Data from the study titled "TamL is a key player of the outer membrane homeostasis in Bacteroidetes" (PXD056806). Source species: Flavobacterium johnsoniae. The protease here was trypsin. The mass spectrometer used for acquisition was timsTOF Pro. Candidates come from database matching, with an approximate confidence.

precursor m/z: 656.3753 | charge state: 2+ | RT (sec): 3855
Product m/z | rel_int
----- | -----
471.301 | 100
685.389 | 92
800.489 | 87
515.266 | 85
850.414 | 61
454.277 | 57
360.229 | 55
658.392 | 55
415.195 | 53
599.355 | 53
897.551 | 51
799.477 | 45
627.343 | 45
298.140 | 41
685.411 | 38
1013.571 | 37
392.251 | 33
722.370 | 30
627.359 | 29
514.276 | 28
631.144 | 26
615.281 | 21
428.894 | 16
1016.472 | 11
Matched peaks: {"y4": 471.30, "y6 +VD": 685.39, "y8 +VL": 897.55, "b3 +LWD": 415.20, "b4 +V": 514.28, "b5 +L": 627.34, "y4-17": 454.28, "a5": 599.36}
Potential peptides:
1) LWDVLVDPARK, good, 90%
Molecular formula: C61H98N16O16 | Calculated mass: 1310.7347 Da | Matched intensity: 42% | Bond coverage: 4 of 10 | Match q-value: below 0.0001 | Protein match: S-adenosylmethionine:tRNA ribosyltransferase-isomerase (queA, A5FMM5) | Protein positions: 93-103 | Protein's organism: Flavobacterium johnsoniae | Order not fixed by the main ion series: L1-D3, V6-D7, P8-K11